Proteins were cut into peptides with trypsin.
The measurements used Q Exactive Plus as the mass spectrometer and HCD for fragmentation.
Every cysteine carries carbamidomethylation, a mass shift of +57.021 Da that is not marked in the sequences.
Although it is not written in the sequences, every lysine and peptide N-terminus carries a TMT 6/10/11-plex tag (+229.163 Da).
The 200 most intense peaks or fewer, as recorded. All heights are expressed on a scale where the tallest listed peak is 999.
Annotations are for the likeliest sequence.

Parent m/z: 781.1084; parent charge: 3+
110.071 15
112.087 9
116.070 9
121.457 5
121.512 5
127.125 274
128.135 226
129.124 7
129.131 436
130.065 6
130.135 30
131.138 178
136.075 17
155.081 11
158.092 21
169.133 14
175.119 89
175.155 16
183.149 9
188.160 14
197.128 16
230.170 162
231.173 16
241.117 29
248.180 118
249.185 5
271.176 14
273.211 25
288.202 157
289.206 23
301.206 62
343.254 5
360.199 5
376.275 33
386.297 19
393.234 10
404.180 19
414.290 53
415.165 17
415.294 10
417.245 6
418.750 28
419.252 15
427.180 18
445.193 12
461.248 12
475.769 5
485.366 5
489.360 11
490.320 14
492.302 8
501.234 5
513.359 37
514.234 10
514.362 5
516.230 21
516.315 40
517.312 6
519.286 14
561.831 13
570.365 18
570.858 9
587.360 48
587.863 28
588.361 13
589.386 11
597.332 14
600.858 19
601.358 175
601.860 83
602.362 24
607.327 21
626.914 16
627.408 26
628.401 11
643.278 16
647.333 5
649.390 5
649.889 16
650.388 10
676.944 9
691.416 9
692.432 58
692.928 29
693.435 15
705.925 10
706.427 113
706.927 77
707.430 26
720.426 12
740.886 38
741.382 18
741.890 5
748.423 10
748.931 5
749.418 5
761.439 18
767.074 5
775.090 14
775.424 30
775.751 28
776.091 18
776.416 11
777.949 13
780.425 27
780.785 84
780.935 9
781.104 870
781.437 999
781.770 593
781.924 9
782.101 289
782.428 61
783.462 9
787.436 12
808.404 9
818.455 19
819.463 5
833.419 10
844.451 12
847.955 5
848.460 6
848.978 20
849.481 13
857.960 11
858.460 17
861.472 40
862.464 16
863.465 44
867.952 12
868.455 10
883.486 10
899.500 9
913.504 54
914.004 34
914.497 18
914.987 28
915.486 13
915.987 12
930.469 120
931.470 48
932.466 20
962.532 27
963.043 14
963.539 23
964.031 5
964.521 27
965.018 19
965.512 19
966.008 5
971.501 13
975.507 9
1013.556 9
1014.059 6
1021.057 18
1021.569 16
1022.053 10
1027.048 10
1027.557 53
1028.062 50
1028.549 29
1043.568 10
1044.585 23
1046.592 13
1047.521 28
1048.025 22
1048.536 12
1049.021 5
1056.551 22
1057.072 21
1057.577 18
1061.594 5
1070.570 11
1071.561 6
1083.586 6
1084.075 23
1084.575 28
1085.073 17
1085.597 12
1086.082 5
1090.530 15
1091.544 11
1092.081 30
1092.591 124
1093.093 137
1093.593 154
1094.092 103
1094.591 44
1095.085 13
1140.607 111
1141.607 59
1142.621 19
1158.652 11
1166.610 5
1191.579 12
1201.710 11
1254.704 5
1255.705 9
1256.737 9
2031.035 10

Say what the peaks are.
175.119 is y1, 288.202 is y2, 417.245 is y3, 516.315 is y4, 833.419 is y7, 930.469 is y8, 1140.607 is y10, 777.949 is y12^2, 857.960 is y13^2, 914.987 is y14^2, 964.521 is y15^2, 1021.057 is y16^2, 301.206 is b1, 414.290 is b2, 513.359 is b3, 627.408 is b4, 787.436 is b5, 844.451 is b6, 1201.710 is b7, 601.358 is b7^2, 649.889 is b8^2, 706.427 is b9^2, 783.462 is b11^2, 848.978 is b12^2, 913.504 is b13^2, 1027.557 is b15^2, 158.092 is y1-NH3, 271.176 is y2-NH3, 273.211 is a1, 386.297 is a2, 485.366 is a3, 775.424 is precursor-NH3^3, 781.104 is precursor^3, 155.081 is internal-PG, 415.165 is internal-PGME, 514.234 is internal-PGMEV, 643.278 is internal-PGMEVE, 112.087 is imm. R-NH3, 230.170 is tag ion, 127.125 is reporter ion, 128.135 is reporter ion, 129.131 is reporter ion, 130.135 is reporter ion, 131.138 is reporter ion, 231.173 is tag ion 13C, 289.206 is y2 13C, 415.294 is b2 13C, 514.362 is b3 13C, 601.860 is b7^2 13C, 602.362 is b7^2 13C2, 650.388 is b8^2 13C, 706.927 is b9^2 13C, 707.430 is b9^2 13C2, 781.437 is precursor^3 13C, 781.770 is precursor^3 13C2, 782.101 is precursor^3 13C3, 849.481 is b12^2 13C, 858.460 is y13^2 13C, 914.004 is b13^2 13C, 915.486 is y14^2 13C, 915.987 is y14^2 13C2, 931.470 is y8 13C, 932.466 is y8 13C2, 965.018 is y15^2 13C, 965.512 is y15^2 13C2, 966.008 is y15^2 13C3, 1028.062 is b15^2 13C, 1141.607 is y10 13C

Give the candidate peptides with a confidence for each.
1. AIVNCGKPIPGMEVEIR (prob. 99%)

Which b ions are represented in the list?
b1, b2, b3, b4, b5, b6, b7, b8, b9, b11, b12, b13 and b15.

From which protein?
Acyl-CoA synthetase (EKJ_26800, A0A3T1CLP1), residues 383 to 399; it is shared, with other genes numbering 1.